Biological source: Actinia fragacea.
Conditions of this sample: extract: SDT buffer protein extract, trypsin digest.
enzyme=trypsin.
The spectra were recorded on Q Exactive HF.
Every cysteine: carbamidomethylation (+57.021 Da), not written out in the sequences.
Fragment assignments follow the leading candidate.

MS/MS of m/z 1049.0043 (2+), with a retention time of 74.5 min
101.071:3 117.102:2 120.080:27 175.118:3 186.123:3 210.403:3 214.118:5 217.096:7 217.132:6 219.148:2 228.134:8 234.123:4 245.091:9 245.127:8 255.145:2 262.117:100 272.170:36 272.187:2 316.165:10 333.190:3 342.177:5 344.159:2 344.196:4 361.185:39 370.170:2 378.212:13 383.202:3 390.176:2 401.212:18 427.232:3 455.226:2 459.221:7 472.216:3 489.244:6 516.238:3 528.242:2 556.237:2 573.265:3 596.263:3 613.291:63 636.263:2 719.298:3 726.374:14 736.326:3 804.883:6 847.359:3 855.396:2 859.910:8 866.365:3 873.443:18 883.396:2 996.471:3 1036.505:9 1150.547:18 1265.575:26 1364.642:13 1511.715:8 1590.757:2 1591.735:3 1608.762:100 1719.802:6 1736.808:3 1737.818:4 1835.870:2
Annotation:
y1 +R	175.118
y2 +P	272.170
y3 +E	401.212
y4 +D	516.238
y5 +P	613.291
y6 +L	726.374
y7 +F	873.443
y8 +Y	1036.505
y9 +N	1150.547
y10 +D	1265.575
y11 +V	1364.642
y12 +F	1511.715
y13 +P	1608.762
y13^2+	804.883
y14 +Q	1736.808
b2 +FN	262.117
b3 +V	361.185
b4 +Q	489.244
y2-NH3	255.145
y3-H2O	383.202
y5-NH3	596.263
y13-H2O	1590.757
y13-NH3	1591.735
y14-NH3	1719.802
y14-H2O^2+	859.910
b2-NH3	245.091
b3-NH3	344.159
b4-NH3	472.216
a2	234.123
a3	333.190
internal-NV-CO	186.123
internal-NV	214.118
internal-PF-CO	217.132
internal-VQ	228.134
internal-PF	245.127
internal-NVQ	342.177
internal-PFV	344.196
internal-PFVD	459.221
internal-PFVDN	573.265
internal-PFVDNY	736.326
Q immonium	101.071
F immonium	120.080
y14 M+1	1737.818
ID: FNVQPFVDNYFLPDEPR (99%)
Mods: none | Formula: C99H137N23O28 | Error: -3.0 ppm | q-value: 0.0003 | From protein: Cholinesterase 2-like (LOC116287340, A0A6P8HBK9) | Location: 306-322 | Observed mass: 2095.994 Da | Residues whose order the peaks leave open: F1-N2